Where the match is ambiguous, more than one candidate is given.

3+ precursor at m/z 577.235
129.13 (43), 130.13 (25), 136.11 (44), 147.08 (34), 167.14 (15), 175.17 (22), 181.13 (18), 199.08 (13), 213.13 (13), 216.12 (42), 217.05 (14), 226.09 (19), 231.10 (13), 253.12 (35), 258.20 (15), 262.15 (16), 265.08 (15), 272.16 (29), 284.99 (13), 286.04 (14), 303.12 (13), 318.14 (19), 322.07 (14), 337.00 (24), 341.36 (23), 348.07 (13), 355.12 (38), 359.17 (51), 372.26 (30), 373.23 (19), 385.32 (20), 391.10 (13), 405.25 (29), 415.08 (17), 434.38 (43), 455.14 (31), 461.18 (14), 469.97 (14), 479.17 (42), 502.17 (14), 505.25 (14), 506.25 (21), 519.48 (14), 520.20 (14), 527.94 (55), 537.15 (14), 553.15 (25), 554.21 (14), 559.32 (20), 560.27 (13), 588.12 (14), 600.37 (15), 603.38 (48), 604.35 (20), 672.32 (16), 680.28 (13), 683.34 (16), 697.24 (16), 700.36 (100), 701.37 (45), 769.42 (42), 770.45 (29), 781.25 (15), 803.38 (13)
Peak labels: 147.08 = y1 +K, 318.14 = y4 +GGG, 405.25 = y5 +S, 506.25 = y6 +T, 603.38 = y7 +P, 434.38 = y9++ +PS(+79.97), 216.12 = b2 +SQ, 303.12 = b3 +S, 505.25 = b5 +SD, 129.13 = y1-H2O, 672.32 = y8-H3PO4, 199.08 = b2-NH3, 604.35 = y7 13C
Proposed peptide: SQSSDTEQPS(+79.97)PTSGGGK (prob. 98%)
PTMs: phosphorylation on S10
Elemental formula: C64H105N20O34P
Backbone bonds with an ion: 9 of 16
Protein match: Eukaryotic translation initiation factor 4B (Eif4b, Q8BGD9)
Protein's organism: Mus musculus
Order not fixed by the main ion series: S1-Q2, S4-D5, T6-Q8, P9-S10

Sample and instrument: The sample is from Mus musculus. The mass spectrometer used for acquisition was Orbitrap Fusion Lumos. Fragment masses are of low resolution, good to about 0.5 m/z.